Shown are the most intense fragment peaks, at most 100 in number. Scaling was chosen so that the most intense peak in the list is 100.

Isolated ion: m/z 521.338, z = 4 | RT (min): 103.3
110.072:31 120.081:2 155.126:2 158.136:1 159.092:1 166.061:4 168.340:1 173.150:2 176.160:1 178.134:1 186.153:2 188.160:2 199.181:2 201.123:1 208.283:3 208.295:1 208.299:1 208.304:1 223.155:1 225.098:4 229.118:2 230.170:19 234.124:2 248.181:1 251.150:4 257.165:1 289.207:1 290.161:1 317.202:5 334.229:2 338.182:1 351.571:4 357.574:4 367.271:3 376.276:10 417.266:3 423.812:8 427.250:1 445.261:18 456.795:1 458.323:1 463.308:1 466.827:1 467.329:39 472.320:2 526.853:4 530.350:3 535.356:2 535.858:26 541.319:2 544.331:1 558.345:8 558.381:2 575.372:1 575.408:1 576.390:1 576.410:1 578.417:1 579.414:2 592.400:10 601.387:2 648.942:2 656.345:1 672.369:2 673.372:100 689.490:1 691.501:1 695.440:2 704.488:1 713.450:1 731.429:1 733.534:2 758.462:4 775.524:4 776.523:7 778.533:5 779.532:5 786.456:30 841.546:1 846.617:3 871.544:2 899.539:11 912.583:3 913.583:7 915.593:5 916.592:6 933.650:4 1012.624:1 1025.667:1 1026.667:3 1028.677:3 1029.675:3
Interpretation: [TMT6plex]-SQLDIIIHSLK[TMT6plex]K[TMT6plex]
ID confidence: 99%
Calculated mass: 2081.3181 Da
Matched intensity: 76%
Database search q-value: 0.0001
From protein: X-ray repair cross-complementing protein 5 (XRCC5, P13010)
Residues: 145-156
Identified fragments: H immonium (110.072) | internal SL (201.123) | internal IH-CO (223.155) | internal HS (225.098) | internal LD (229.118) | tag ion (230.170) | internal IH (251.150) | a1 (289.207) | b1 (317.202) | internal IHS (338.182) | y5^3 (357.574) | y2^2 (367.271) | y1 (376.276) | a2 (417.266) | y3^2 (423.812) | b2-H2O (427.250) | b2 (445.261) | y4-H2O^2 (458.323) | y4^2 (467.329) | y5-H2O^2 (526.853) | a3 (530.350) | y5^2 (535.858) | b3-NH3 (541.319) | b3 (558.345) | internal SLK[TMT6plex] (558.381) | y6^2 (592.400) | y7^2 (648.942) | b4-NH3 (656.345) | b4 (673.372) | internal HSLK[TMT6plex] (695.440) | y2 (733.534) | a5 (758.462) | b5 (786.456) | y3 (846.617) | a6 (871.544) | b6 (899.539) | y4 (933.650) | b7 (1012.624)

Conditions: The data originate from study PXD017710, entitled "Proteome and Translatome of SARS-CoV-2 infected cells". The sample material stems from Homo sapiens. Sample details: run type: fraction series; material: cells; fraction: 8. The proteins had been digested by trypsin. MS instrument: Q Exactive HF | fragmentation: HCD.